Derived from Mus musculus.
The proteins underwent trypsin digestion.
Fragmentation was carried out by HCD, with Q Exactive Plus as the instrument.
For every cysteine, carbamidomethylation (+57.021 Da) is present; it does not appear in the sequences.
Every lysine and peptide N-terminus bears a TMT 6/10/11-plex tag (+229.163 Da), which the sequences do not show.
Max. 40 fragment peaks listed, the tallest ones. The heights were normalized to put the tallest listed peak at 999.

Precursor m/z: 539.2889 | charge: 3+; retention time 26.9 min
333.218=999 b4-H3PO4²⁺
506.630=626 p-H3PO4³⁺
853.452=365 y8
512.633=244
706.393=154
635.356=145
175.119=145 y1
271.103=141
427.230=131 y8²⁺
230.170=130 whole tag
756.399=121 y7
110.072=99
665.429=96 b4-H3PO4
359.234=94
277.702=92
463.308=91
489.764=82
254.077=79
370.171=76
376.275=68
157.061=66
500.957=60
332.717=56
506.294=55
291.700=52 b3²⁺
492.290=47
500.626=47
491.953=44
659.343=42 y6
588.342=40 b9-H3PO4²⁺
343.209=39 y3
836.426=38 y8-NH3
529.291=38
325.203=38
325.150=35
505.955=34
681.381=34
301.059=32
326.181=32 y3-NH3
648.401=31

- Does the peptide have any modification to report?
  Yes, it bears phosphorylation on T4.

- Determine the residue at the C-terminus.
  Arginine (R)

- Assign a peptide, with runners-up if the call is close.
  {"RPVT(+79.97)PPSQTPAR": "99%"}

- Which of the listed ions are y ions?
  y1, y3, y6, y7 and y8.